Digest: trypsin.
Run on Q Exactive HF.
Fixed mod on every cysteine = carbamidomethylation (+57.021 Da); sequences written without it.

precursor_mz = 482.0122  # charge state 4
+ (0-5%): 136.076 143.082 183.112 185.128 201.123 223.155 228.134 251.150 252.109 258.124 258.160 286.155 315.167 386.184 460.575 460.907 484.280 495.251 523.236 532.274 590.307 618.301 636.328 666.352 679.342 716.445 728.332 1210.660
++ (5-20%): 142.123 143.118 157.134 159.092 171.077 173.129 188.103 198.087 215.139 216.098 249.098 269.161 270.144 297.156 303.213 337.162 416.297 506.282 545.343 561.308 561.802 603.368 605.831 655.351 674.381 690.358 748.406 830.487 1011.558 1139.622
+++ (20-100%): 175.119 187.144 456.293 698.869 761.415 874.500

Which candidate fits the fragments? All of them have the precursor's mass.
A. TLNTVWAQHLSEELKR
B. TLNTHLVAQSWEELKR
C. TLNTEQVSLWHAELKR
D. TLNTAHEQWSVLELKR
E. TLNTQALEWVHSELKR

Which one? A, TLNTVWAQHLSEELKR.

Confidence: firm, 99%
Peak identities:
175.119	y1+
303.213	y2+
416.297	y3+
545.343	y4+
674.381	y5+
761.415	y6+
874.500	y7+
1011.558	y8+
506.282	y8++
1139.622	y9+
1210.660	y10+
605.831	y10++
698.869	y11++
748.406	y12++
215.139	b2+
561.308	y9-H2O++
561.802	y9-NH3++
690.358	y11-NH3++
187.144	a2+
173.129	int(TV-CO)
183.112	int(TV-H2O)
188.103	int(NT-CO)
198.087	int(NT-H2O)
201.123	int(TV)
216.098	int(NT)
223.155	int(HL-CO)
228.134	int(LN)
251.150	int(HL)
258.124	int(WA)
258.160	int(VW-CO)
286.155	int(VW)
297.156	int(NTV-H2O)
315.167	int(NTV)
337.162	int(AQH)
386.184	int(WAQ)
159.092	imm(W)